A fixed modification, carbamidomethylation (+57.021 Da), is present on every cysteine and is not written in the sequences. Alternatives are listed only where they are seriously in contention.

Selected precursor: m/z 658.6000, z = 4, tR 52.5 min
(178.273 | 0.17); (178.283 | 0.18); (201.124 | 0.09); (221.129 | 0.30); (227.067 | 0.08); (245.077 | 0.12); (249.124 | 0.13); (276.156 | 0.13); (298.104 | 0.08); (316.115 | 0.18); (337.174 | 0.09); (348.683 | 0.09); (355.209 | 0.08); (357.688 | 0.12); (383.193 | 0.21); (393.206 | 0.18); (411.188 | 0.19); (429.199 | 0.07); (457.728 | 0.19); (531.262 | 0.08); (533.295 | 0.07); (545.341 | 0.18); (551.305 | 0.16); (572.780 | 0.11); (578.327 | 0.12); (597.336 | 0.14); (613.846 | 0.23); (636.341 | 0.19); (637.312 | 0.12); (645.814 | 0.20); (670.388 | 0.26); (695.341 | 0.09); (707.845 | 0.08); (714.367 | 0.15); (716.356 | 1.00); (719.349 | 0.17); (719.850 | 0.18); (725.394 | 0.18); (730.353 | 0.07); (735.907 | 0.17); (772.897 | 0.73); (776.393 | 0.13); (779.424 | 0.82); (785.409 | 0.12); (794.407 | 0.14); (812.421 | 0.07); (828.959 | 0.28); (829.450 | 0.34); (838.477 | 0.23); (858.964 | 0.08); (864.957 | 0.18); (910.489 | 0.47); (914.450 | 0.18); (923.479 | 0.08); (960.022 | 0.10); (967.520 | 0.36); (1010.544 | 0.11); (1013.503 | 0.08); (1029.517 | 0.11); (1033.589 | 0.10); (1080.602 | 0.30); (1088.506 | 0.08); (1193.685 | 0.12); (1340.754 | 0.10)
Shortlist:
1. TFVTYTVYVSMIALERPDLREK (confidence 0.99)
PTMs: none
Elemental formula: C120H191N29O35S
Theoretical neutral mass: 2630.3778 Da
Mass error: -2.6 ppm
Backbone bonds with an ion: 12 of 21
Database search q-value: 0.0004
Order taken from the database: T1-F2, V3-Y5, L14-D18, L19-R20, E21-K22
Annotated peaks:
a2: 221.129
b2: 249.124
y2: 276.156
y4: 545.341
y9^2: 578.327
y10^2: 613.846
y11^2: 670.388
b6-H2O: 695.341
y12^2: 735.907
y13^2: 779.424
b7-H2O: 794.407
b7: 812.421
y14^2: 828.959
y15^2: 910.489
y16^2: 960.022
y17^2: 1010.544

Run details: Species listed for the study: Homo sapiens and Mus musculus. Sample details: genotype: JMJD5 catalytically dead mutant. Digestion of the proteins employed trypsin. MS/MS on Orbitrap Fusion Lumos, fragmentation by HCD.